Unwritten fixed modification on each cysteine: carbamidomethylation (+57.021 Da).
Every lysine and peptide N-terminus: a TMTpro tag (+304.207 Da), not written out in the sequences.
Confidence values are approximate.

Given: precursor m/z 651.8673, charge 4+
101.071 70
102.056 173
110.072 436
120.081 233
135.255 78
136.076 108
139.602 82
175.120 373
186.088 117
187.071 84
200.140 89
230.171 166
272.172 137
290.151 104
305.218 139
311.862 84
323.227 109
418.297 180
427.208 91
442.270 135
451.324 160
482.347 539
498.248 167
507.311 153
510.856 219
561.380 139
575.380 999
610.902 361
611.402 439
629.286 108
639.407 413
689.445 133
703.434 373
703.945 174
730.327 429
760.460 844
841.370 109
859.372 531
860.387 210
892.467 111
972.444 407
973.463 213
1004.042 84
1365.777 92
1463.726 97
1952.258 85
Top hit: LIKGEAGQNLLETMAHDR [99%]
Modified residues: only the fixed ones | Monoisotopic mass: 2603.4351 Da | Error: +1.9 ppm | Share of listed intensity explained: 73% | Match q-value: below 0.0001 | Source protein: E3 SUMO-protein ligase RanBP2 (Ranbp2, Q9ERU9) | Organism: Mus musculus
Identified fragments:
Imm-Q 101.07
Imm-E 102.06
Imm-H 110.07
y1 175.12
internal GQ 186.09
internal GE 187.07
y2 290.15
intact tag 305.22
b1 418.30
y3 427.21
b3++ 482.35
y4 498.25
b4++ 510.86
b5++ 575.38
b6++ 610.90
b6++ M+1 611.40
y5 629.29
b7++ 639.41
b8++ 703.43
y6 730.33
b9++ 760.46
y7-H2O 841.37
y7 859.37
y8 972.44

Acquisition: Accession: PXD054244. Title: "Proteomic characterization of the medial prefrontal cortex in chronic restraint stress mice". Source species: Mus musculus. Sample details: material: medial prefrontal cortex. The digest was prepared with trypsin. The data come from Orbitrap Fusion Lumos.